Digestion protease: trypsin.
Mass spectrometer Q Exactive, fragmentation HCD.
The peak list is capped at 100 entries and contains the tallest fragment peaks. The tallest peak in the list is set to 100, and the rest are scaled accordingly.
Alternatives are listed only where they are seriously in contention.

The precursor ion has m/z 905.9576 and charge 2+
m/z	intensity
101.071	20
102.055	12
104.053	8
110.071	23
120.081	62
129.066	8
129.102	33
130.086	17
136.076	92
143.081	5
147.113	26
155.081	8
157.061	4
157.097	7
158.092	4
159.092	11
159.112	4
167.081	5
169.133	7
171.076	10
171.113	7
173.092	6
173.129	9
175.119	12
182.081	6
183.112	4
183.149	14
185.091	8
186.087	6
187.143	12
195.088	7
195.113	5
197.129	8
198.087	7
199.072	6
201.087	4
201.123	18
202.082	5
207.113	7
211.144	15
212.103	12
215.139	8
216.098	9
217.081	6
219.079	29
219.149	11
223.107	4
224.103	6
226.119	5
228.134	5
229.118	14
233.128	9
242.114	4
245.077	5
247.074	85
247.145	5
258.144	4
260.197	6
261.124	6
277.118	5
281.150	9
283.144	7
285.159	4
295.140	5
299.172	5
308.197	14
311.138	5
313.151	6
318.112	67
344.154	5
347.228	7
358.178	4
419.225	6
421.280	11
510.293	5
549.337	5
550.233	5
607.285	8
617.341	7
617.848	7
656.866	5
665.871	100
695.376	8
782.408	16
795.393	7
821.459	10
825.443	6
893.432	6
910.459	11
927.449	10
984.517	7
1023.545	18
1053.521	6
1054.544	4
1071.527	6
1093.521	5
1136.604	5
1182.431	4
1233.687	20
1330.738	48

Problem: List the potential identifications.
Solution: DMAYPPIIQSGGAYSLK
Confidence: high, 99%
Next best: -

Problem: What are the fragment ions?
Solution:
m/z 665.87: y13 2+
m/z 136.08: imm. Y
m/z 247.07: b2
m/z 318.11: b3
m/z 1330.74: y13
m/z 129.10: y1-H2O
m/z 219.08: a2
m/z 147.11: y1
m/z 101.07: imm. Q
m/z 1233.69: y12
m/z 1023.55: y10
m/z 201.12: internal SL
m/z 130.09: y1-NH3
m/z 782.41: y8
m/z 211.14: internal PI
m/z 183.15: internal PI-CO
m/z 308.20: internal PPI
m/z 421.28: internal PPII
m/z 910.46: y9
m/z 233.13: internal YP-CO
m/z 216.10: internal QS
m/z 173.13: internal SL-CO
m/z 104.05: imm. M
m/z 129.07: internal GA
m/z 695.38: y7
m/z 617.85: y12 2+ M+1
m/z 198.09: internal QS-H2O
m/z 617.34: y12 2+
m/z 347.23: y3
m/z 260.20: y2
m/z 186.09: internal GGA
m/z 893.43: y9-NH3
m/z 261.12: internal YP
m/z 195.11: internal PP
m/z 549.34: internal PPIIQ
m/z 510.29: y4
m/z 656.87: y13-H2O 2+
m/z 202.08: internal SGG
m/z 358.18: internal YPP
m/z 183.11: internal SL-H2O